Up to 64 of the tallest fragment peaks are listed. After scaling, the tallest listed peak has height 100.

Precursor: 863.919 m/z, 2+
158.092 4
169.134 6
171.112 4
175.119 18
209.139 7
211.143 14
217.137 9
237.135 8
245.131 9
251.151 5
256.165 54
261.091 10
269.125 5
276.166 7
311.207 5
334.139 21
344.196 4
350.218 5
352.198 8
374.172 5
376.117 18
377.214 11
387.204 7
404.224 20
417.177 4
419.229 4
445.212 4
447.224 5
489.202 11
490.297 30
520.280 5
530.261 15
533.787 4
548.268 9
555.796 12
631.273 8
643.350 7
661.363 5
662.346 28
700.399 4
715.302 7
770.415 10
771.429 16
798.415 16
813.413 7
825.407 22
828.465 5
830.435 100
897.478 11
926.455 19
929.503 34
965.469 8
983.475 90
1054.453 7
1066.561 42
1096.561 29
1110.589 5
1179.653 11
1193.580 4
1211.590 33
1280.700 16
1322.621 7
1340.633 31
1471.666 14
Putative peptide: AALMEDLGTYGDITTR, probability 0.99
Mods: none
Formula: C73H119N19O27S
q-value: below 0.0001
Protein: Probable nicotinate-nucleotide pyrophosphorylase [carboxylating] (nadC, Q5LNG0)
Taxon: Ruegeria pomeroyi
Assigned peaks: 175.119 is y1 +R | 276.166 is y2 +T | 377.214 is y3 +T | 490.297 is y4 +I | 662.346 is y6 +GD | 825.407 is y7 +Y | 926.455 is y8 +T | 983.475 is y9 +G | 1096.561 is y10 +L | 1211.590 is y11 +D | 1340.633 is y12 +E | 1471.666 is y13 +M | 256.165 is b3 +AAL | 387.204 is b4 +M | 631.273 is b6 +ED | 158.092 is y1-17 | 965.469 is y9-18 | 1193.580 is y11-18 | 1322.621 is y12-18 | 171.112 is int(LG) | 217.137 is int(LM-28) | 245.131 is int(LM) | 261.091 is int(ME) | 374.172 is int(LME) | 376.117 is int(MED) | 445.212 is int(ALME) | 489.202 is int(LMED)
Probable second peptide in the scan: ADFITLHVPLTDQTR, charge 2, m/z 863.96; its peaks: 334.139 is b3 | 404.224 is y3 | 447.224 is b4 | 548.268 is b5 | 798.415 is b7 | 830.435 is y7 | 897.478 is b8 | 929.503 is y8 | 1066.561 is y9 | 1179.653 is y10 | 1280.700 is y11

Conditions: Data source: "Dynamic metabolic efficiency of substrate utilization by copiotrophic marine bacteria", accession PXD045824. Organisms in this study: Alteromonas macleodii and Ruegeria pomeroyi DSS-3. Sample conditions: strain: DSS-3; material: cells; medium: acetate. Enzyme used for proteolysis: trypsin. What were the spectra measured on? Orbitrap Fusion.